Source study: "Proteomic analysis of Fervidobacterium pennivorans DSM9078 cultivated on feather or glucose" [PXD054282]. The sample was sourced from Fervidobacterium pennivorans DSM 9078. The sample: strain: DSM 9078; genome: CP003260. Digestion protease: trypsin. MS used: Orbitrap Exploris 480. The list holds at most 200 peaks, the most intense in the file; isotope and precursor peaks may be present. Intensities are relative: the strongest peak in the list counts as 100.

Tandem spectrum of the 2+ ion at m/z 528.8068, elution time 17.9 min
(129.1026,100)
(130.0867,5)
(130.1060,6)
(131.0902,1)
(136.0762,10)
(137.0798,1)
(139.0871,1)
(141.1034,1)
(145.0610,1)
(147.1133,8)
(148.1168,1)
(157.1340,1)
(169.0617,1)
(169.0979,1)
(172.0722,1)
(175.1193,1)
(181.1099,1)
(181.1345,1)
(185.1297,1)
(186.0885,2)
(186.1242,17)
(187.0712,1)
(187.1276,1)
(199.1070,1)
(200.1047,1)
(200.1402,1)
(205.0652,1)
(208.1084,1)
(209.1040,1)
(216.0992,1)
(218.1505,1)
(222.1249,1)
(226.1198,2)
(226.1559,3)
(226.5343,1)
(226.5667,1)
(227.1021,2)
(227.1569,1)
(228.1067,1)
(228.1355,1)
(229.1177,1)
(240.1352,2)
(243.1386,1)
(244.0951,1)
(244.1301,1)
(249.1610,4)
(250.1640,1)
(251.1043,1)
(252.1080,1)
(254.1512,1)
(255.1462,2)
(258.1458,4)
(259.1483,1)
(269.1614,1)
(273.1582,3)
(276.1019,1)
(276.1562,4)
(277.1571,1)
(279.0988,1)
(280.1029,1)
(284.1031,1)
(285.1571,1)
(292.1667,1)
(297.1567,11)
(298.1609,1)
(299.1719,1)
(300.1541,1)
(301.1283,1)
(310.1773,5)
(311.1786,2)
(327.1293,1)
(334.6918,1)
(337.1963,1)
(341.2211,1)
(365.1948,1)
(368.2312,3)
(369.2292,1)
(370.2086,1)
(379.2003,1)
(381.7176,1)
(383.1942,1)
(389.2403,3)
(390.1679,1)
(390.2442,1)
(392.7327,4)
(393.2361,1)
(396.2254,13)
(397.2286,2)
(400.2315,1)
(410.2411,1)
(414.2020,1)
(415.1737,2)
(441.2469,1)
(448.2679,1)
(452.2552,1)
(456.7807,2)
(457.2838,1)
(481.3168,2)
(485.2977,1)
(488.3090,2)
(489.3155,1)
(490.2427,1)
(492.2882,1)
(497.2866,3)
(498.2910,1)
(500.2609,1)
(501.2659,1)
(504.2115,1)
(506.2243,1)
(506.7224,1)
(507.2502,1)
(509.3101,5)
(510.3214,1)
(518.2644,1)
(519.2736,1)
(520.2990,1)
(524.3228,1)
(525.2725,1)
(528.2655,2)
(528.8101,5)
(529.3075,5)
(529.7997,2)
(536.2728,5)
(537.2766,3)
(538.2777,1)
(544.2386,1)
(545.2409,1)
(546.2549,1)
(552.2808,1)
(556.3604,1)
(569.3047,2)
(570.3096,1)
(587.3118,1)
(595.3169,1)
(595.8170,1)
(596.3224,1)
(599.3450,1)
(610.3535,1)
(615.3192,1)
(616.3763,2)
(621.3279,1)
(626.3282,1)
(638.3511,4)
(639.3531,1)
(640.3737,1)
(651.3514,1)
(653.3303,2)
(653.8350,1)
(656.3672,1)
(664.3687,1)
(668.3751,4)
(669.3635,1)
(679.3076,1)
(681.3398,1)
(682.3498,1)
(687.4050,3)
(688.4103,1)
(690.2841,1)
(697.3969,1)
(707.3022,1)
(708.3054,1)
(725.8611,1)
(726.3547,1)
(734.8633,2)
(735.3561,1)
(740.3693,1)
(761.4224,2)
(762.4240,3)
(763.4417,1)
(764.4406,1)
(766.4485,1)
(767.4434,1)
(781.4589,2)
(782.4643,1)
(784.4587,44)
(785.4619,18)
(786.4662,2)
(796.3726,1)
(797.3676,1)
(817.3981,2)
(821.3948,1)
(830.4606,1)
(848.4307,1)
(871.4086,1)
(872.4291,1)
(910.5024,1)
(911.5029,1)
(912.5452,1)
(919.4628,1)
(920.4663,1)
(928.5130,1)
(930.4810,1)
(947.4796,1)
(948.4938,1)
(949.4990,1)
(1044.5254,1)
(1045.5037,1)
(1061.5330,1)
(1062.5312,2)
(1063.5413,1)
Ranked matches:
1. SGKPAQVIEK (99%)
Chemical formula: C46H81N13O15
Theoretical neutral mass: 1055.5975 Da
Bond coverage: 8 of 9
Protein's organism: Fervidobacterium pennivorans
Precursor neutral mass: 1055.599 Da
Peaks accounted for:
* 129.1026 = y1-18
* 130.0867 = y1-17
* 130.1060 = y1-18 13C
* 131.0902 = y1-17 13C
* 145.0610 = b2
* 147.1133 = y1
* 148.1168 = y1 13C
* 255.1462 = b3-18
* 258.1458 = y2-18
* 259.1483 = y2-18 13C
* 273.1582 = b3
* 276.1562 = y2
* 277.1571 = y2 13C
* 285.1571 = b6^2
* 297.1567 = internal PAQ
* 298.1609 = internal PAQ 13C
* 299.1719 = internal AQV
* 334.6918 = b7^2
* 341.2211 = internal QVI
* 370.2086 = b4
* 389.2403 = y3
* 390.2442 = y3 13C
* 392.7327 = y7^2
* 393.2361 = y7^2 13C
* 396.2254 = internal PAQV
* 397.2286 = internal PAQV 13C
* 441.2469 = b5
* 448.2679 = y8-17^2
* 456.7807 = y8^2
* 457.2838 = y8^2 13C
* 488.3090 = y4
* 489.3155 = y4 13C
* 509.3101 = internal PAQVI
* 520.2990 = prec-17^2
* 528.8101 = prec^2
* 529.3075 = prec^2 13C
* 552.2808 = b6-17
* 569.3047 = b6
* 570.3096 = b6 13C
* 599.3450 = y5-17
* 638.3511 = internal PAQVIE
* 639.3531 = internal PAQVIE 13C
* 651.3514 = b7-17
* 668.3751 = b7
* 687.4050 = y6
* 688.4103 = y6 13C
* 763.4417 = b8-18
* 764.4406 = b8-18 13C
* 766.4485 = y7-18
* 781.4589 = b8
* 782.4643 = b8 13C
* 784.4587 = y7
* 785.4619 = y7 13C
* 786.4662 = y7 13C2
* 910.5024 = b9
* 911.5029 = b9 13C
* 912.5452 = y8